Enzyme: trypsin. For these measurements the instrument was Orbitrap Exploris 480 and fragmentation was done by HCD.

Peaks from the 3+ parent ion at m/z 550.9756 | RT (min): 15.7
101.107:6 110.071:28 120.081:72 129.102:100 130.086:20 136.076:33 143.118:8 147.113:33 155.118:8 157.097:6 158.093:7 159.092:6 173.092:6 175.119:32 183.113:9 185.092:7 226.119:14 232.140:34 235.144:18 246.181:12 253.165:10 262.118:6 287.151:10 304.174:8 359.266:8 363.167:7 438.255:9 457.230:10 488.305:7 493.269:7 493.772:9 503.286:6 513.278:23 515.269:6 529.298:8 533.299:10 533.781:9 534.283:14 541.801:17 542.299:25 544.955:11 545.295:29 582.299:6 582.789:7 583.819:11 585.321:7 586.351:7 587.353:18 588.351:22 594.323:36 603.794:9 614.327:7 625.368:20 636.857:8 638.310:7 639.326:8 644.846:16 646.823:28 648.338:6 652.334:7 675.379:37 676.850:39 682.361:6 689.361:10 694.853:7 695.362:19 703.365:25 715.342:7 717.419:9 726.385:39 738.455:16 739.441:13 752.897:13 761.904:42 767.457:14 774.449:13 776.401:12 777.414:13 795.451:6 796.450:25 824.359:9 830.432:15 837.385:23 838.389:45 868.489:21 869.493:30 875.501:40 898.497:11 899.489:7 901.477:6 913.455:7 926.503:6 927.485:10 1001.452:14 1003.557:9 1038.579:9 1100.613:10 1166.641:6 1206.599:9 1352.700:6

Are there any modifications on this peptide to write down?
No modifications to list.

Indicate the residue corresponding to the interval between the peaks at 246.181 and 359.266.
The difference is 113.085, which corresponds to leucine or isoleucine (L/I), residue mass 113.084.

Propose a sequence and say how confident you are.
{"KAVGEGAYHLHELVK": "probable, 90%"}

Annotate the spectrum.
y1-H2O+ 129.102 | y14++ 761.904 | y7+ 875.501 | y12++ 676.850 | y13++ 726.385 | immonium Y 136.076 | y1+ 147.113 | precursor-NH3+++ 545.295 | immonium H 110.071 | b12++ 646.823 | b6+ 542.299 | b13++ 703.365 | y1-NH3+ 130.086 | y5+ 625.368 | y6+ 738.455 | b14++ 752.897 | y2+ 246.181 | b8+ 776.401 | y10++ 583.819 | b9++ 457.230 | y7++ 438.255 | y8+ 1038.579 | b2-NH3+ 183.113 | y11-H2O++ 639.326 | y3+ 359.266 | b13-NH3++ 694.853 | b12-NH3++ 638.310 | b9+ 913.455 | y4+ 488.305 | y10+ 1166.641 | b11++ 582.299 | y11++ 648.338 | a1+ 101.107 | y12+ 1352.700
Probably mixed in: GGFTTSPQTVSGVKER [z=3] - y1+ 175.119 | b3+ 262.118 | b4+ 363.167 | y6+ 675.379 | y7+ 774.449 | y9+ 1003.557 | y10+ 1100.613